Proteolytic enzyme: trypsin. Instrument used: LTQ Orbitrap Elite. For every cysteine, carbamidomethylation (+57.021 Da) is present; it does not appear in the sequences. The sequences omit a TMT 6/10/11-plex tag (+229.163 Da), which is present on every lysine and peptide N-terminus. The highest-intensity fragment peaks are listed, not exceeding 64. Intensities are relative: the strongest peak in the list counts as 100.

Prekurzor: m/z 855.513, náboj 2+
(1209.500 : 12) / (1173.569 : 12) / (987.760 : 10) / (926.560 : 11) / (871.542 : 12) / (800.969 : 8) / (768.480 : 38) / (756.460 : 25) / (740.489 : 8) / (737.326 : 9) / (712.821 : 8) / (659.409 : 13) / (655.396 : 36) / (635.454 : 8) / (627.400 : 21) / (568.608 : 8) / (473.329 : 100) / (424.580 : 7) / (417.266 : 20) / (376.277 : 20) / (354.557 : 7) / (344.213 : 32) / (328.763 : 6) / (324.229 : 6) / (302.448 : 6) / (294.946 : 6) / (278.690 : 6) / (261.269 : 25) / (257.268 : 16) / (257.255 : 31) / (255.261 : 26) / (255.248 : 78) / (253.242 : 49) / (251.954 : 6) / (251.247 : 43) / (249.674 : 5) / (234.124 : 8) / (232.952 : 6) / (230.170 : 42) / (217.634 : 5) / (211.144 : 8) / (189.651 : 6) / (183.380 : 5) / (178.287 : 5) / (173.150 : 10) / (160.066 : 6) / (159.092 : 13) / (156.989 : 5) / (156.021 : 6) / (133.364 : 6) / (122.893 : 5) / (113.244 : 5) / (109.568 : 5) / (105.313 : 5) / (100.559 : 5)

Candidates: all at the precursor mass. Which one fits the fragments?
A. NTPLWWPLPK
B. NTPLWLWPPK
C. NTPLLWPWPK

(C)
Matching the b and y ions to the spectrum gives 4 for A, 5 for B and 7 for C.

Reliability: near certain
Annotated peaks:
y2: 473.329
intact tag: 230.170
b5: 768.480
b4: 655.396
b1: 344.213
y4: 756.460
a4: 627.400
y1: 376.277
a2: 417.266
y3: 659.409
immonium W: 159.092
a5: 740.489
int(PLL): 324.229